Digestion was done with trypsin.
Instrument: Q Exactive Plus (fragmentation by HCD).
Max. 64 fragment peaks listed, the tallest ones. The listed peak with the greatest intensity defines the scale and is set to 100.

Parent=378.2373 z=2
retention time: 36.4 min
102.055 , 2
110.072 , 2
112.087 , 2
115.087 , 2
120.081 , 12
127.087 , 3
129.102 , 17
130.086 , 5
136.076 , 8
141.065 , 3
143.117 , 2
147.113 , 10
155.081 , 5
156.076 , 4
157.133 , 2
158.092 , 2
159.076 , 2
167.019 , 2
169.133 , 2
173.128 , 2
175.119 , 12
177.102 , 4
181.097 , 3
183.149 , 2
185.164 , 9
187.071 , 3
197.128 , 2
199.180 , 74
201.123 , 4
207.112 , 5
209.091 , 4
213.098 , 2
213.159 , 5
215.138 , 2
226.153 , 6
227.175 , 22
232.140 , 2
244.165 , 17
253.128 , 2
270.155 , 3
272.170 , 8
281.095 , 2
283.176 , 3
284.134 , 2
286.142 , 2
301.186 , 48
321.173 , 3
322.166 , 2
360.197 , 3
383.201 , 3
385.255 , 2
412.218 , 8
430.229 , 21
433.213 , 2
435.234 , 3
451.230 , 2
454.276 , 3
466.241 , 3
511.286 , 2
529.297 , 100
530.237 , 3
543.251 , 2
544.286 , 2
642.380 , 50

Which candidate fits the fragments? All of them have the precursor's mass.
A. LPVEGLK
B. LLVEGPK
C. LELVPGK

B, namely LLVEGPK.

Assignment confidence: 0.99
Assignments: 102.055 -> immonium E; 127.087 -> internal-GP-CO; 129.102 -> y1-H2O; 130.086 -> y1-NH3; 147.113 -> y1; 155.081 -> internal-GP; 159.076 -> internal-EG-CO; 185.164 -> internal-LV-CO; 187.071 -> internal-EG; 199.180 -> a2; 213.159 -> internal-LV; 226.153 -> y2-H2O; 227.175 -> b2; 244.165 -> y2; 283.176 -> y3-H2O; 286.142 -> internal-VEG; 301.186 -> y3; 412.218 -> y4-H2O; 430.229 -> y4; 511.286 -> y5-H2O; 529.297 -> y5; 642.380 -> y6